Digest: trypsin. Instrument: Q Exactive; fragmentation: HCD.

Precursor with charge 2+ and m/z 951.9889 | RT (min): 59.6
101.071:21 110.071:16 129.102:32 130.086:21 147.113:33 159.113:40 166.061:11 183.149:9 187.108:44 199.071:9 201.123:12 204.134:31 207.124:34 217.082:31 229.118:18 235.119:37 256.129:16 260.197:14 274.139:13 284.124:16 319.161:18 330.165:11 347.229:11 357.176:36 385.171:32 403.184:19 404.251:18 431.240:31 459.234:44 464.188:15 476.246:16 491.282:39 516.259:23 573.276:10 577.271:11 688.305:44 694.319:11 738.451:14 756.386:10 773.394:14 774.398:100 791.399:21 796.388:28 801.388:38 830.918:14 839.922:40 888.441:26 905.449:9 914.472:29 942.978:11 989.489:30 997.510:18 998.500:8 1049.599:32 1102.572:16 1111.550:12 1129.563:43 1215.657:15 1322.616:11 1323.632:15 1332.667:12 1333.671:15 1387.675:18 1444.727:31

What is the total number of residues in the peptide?
Length: 19 residues.

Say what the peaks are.
147.113: y_1; 260.197: y_2; 347.229: y_3; 404.251: y_4; 491.282: y_5; 774.398: y_8; 888.441: y_9; 989.489: y_10; 1102.572: y_11; 1215.657: y_12; 1444.727: y_15; 791.399: y_16^2; 839.922: y_17^2; 459.234: b_4; 516.259: b_5; 573.276: b_6; 688.305: b_7; 801.388: b_8; 914.472: b_9; 1129.563: b_11; 129.102: y_1-H2O; 130.086: y_1-NH3; 756.386: y_8-H2O; 830.918: y_17-H2O^2; 997.510: b_10-H2O; 998.500: b_10-NH3; 1111.550: b_11-H2O; 431.240: a_4; 773.394: a_8; 942.978: precursor-H2O^2; 199.071: ES-H2O internal; 201.123: SL internal; 207.124: PH-CO internal; 217.082: ES internal; 229.118: DL internal; 235.119: PH internal; 284.124: PGE internal; 464.188: PHGGD internal; 577.271: PHGGDL internal; 101.071: Q immonium; 110.071: H immonium

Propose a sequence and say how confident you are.
  [-17.0265]-QIPHGGDLLTNPGESGSLK (strong)

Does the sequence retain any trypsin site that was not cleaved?
Missed cleavages: none.

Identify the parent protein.
Cyclin-T (CycT, O96433), residues 708 to 726; it is shared, with other genes numbering 1.

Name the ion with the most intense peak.
Peak at m/z 774.398, assigned y_8: the last 8 residues (PGESGSLK), charge 1+.

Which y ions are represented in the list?
y1, y2, y3, y4, y5, y8, y9, y10, y11, y12, y15, y16 and y17.